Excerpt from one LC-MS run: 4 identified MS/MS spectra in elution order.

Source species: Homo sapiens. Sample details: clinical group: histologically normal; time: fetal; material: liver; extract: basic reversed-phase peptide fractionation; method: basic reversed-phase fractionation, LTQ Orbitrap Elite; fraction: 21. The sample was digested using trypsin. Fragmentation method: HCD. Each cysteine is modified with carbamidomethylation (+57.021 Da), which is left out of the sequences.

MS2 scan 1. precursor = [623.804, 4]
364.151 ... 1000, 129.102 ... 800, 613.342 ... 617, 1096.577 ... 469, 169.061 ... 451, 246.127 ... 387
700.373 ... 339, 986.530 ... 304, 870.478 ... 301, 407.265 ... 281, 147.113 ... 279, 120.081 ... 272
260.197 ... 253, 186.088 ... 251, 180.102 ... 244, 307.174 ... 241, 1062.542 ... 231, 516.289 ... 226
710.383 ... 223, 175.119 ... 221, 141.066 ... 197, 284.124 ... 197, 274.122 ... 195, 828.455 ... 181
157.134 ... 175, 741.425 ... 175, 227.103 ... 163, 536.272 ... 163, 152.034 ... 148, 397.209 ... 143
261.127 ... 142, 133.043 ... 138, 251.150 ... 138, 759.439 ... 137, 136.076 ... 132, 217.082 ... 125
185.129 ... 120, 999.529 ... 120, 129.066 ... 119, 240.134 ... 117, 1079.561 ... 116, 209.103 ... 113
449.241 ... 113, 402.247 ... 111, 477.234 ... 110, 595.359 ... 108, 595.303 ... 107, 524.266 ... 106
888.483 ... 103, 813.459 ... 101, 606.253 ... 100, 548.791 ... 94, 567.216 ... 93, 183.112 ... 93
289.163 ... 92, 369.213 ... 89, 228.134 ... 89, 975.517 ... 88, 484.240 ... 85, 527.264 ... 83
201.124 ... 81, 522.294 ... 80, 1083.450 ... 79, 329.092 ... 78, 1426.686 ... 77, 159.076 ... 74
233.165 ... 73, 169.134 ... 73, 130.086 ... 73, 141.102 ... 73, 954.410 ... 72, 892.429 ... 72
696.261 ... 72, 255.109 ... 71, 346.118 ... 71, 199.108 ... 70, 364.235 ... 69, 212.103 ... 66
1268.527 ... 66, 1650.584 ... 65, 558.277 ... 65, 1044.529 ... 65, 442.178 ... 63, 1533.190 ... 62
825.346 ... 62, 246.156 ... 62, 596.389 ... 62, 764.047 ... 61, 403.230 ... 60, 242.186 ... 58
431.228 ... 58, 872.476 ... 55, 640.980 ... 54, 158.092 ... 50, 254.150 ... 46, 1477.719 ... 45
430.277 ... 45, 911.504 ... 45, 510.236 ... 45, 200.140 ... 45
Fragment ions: y1 (175.119); y2 (289.163); y3 (402.247); y4 (516.289); y5 (613.342); y5++ (307.174); y6 (700.373); y7 (813.459); y8 (870.478); y9 (999.529); y10 (1096.577); y10++ (548.791); y16++ (892.429); y17+++ (640.980); b2 (186.088); b3 (346.118); b11 (1268.527); y10-NH3 (1079.561); b2-NH3 (169.061); b3-NH3 (329.092); b4-NH3 (442.178); a2 (158.092); internal PEG (284.124); internal IIH (364.235); internal PEGL (397.209); internal EKPE (484.240); internal CIIH (524.266); imm C(cam) (133.043)
Ranking:
1. GQCIIHAEN(deam)DEKPEGLSPNLNR 85%
2. GQCIIHAENDEKPEGLSPNLNR selected as M+1 15%
The extra dalton could be deamidation or an isotope peak.

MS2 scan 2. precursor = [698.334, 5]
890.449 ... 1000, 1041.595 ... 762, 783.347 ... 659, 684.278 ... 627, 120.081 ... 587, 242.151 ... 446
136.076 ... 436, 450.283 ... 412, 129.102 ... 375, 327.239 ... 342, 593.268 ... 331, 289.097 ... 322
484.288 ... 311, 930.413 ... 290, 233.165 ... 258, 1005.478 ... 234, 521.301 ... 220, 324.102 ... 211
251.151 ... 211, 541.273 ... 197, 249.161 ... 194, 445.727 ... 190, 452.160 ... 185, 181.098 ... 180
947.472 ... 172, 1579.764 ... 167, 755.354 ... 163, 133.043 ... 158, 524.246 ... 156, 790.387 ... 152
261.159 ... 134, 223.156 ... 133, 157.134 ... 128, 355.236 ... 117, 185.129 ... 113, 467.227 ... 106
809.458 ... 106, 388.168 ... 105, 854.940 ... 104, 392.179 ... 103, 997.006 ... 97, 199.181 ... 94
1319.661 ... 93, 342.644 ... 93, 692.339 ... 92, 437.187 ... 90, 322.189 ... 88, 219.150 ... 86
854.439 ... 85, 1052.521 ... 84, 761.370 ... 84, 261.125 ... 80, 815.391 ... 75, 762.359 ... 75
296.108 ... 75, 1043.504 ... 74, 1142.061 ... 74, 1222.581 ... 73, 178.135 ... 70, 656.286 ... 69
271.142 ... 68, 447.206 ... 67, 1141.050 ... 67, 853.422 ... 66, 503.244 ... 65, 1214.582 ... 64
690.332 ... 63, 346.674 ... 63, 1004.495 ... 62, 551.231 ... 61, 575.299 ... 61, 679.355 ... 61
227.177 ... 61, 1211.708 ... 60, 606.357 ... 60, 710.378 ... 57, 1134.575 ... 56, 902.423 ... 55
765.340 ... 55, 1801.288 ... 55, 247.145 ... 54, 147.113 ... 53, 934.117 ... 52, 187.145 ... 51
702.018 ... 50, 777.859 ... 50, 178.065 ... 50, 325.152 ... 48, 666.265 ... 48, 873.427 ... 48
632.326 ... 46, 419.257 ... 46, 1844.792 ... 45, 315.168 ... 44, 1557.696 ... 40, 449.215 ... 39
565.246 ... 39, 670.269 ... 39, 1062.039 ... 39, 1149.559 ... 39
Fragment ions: y1 (147.113); y3 (450.283); y5 (679.355); y7 (890.449); y7++ (445.727); y8 (1005.478); y8++ (503.244); y10 (1319.661); y12 (1579.764); y12++ (790.387); y13++ (854.439); y15++ (947.472); y16++ (997.006); y18++ (1141.050); y19++ (1222.581); y19+++ (815.391); b2 (251.151); b4 (467.227); b5 (524.246); b6 (684.278); b6++ (342.644); b7 (783.347); b7++ (392.179); b8 (930.413); b9 (1043.504); y1-H2O (129.102); y7-NH3 (873.427); y17-NH3++ (1052.521); b4-H2O (449.215); b6-H2O (666.265); b7-H2O (765.340); a2 (223.156); a6 (656.286); a7 (755.354); a8 (902.423); internal VF-CO (219.150); internal FI-CO (233.165); internal VF (247.145); internal PY (261.125); internal FI (261.159); internal CQ (289.097); internal YC-CO (296.108); internal GEK (315.168); internal YC (324.102); internal CQV (388.168); internal IYC (437.187); internal PYW (447.206); internal YCQ (452.160); internal YCQV (551.231); internal IYCQ (565.246); internal KPYW (575.299); internal PYWKD (690.332); imm F (120.081); imm C(cam) (133.043); imm Y (136.076); y13++ 13C (854.940)
Ranking:
1. HISEGCVFIYCQVGEKPYWKDPNNDFRK selected as M+1 90%

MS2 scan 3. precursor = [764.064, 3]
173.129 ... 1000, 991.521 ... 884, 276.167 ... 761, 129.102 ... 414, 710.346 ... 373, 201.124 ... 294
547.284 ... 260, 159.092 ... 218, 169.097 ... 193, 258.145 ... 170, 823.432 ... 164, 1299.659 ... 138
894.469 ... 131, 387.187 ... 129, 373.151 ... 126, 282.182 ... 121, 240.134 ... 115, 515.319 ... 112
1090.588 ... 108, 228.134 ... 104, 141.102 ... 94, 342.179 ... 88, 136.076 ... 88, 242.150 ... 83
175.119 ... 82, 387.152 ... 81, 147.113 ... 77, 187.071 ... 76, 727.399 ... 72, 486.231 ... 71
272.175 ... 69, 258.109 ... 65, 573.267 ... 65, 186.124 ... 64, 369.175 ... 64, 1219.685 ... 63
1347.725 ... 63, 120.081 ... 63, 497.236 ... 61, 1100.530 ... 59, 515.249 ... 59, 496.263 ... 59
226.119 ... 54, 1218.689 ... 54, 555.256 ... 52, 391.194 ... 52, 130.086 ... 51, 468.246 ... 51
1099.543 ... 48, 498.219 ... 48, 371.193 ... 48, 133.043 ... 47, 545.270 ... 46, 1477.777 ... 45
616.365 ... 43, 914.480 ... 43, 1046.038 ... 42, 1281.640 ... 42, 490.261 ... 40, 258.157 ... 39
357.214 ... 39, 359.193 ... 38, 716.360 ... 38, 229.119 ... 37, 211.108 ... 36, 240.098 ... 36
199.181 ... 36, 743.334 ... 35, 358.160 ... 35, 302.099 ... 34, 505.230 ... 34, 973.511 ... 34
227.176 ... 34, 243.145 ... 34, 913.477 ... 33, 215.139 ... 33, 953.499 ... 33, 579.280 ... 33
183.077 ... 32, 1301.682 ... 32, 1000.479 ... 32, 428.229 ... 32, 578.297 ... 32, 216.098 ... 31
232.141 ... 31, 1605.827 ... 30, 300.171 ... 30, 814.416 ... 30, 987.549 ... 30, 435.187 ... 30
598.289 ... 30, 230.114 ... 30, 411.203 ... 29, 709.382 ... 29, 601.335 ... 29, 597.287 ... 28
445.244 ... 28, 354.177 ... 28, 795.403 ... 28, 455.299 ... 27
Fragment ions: y1 (175.119); y2 (276.167); y3 (391.194); y4 (490.261); y5 (547.284); y6 (710.346); y7 (823.432); y8 (894.469); y9 (991.521); y9++ (496.263); y10 (1090.588); y11 (1218.689); y12 (1347.725); b2 (201.124); b3 (258.145); b4 (387.187); b5 (573.267); b7 (814.416); b11 (1299.659); y2-H2O (258.157); y9-H2O (973.511); y11-NH3++ (601.335); b3-H2O (240.134); b4-H2O (369.175); b5-H2O (555.256); b11-H2O (1281.640); a2 (173.129); a4 (359.193); a5 (545.270); internal PA-CO (141.102); internal PA (169.097); internal GQ(deam) (187.071); internal QE-CO (230.114); internal QE-H2O (240.098); internal LQ (242.150); internal QE (258.109); internal WL-CO (272.175); internal PAI (282.182); internal WL (300.171); internal EKV (357.214); internal LQE (371.193); internal GQ(deam)W (373.151); internal QEE (387.152); internal WLQ (428.229); internal YGVD (435.187); internal PAIY (445.244); internal LGQ(deam)W (486.231); internal QEEK (515.249); imm Y (136.076); imm W (159.092); y11 13C (1219.685)
Ranking:
1. SLGQ(deam)WLQEEKVPAIYGVDTR 99%

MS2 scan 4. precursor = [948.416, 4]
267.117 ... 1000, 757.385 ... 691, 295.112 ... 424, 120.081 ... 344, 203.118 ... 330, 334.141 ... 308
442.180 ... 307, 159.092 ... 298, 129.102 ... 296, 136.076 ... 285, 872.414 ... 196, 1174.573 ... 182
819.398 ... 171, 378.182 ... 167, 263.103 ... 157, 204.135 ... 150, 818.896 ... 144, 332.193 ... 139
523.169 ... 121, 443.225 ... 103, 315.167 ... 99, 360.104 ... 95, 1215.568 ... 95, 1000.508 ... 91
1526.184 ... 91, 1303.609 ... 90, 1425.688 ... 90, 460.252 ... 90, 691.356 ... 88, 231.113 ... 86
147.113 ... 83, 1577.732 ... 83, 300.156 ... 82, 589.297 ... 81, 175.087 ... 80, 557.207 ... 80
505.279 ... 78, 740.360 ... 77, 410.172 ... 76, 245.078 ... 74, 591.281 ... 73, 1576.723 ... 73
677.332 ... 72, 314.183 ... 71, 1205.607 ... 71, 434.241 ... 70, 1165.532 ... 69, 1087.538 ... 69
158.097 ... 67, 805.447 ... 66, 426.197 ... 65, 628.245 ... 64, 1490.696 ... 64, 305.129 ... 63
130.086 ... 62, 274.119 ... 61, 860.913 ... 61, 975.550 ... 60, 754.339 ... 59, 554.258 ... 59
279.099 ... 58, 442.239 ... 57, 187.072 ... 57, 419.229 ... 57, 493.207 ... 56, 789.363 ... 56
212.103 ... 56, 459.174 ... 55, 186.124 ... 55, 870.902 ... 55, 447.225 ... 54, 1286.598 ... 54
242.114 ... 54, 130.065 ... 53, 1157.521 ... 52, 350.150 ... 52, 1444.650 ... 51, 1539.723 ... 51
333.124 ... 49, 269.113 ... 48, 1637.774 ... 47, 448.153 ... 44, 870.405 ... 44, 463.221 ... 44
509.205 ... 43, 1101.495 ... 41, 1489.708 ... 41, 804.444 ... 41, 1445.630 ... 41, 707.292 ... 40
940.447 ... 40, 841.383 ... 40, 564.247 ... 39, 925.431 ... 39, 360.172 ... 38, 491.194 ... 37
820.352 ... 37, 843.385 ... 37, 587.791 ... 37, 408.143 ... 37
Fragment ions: y1 (147.113); y2 (204.135); y3 (332.193); y4 (460.252); y5 (589.297); y7 (757.385); y8 (872.414); y9 (1000.508); y10 (1087.538); y11 (1174.573); y11++ (587.791); y12 (1303.609); y13 (1489.708); y14 (1576.723); y15++ (870.405); y19++ (1101.495); y20++ (1165.532); b2 (295.112); b3 (442.180); b4 (557.207); b5 (628.245); y1-H2O (129.102); y1-NH3 (130.086); y2-H2O (186.124); y3-H2O (314.183); y3-NH3 (315.167); y4-H2O (442.239); y4-NH3 (443.225); y7-NH3 (740.360); y12-NH3 (1286.598); b2-CH4SO (231.113); b3-CH4SO (378.182); b4-CH4SO (493.207); b5-CH4SO (564.247); b6-CH4SO (677.332); a2 (267.117); internal DA (187.072); internal DE (245.078); internal FD (263.103); internal SW (274.119); internal YD (279.099); internal DAL (300.156); internal FDA (334.141); internal DED (360.104); internal YDE (408.143); internal FFD (410.172); internal PAEQ (426.197); internal FDAL (447.225); internal DEDV (459.174); internal DALY (463.221); internal YDED (523.169); internal PAEQQ (554.258); imm F (120.081); imm Y (136.076); imm W (159.092); y15++ 13C (870.902); y14 13C (1577.732)
Ranking:
1. M(ox)FFDALYDEDVVKEDAFYSWESSKDPAEQQGK 90%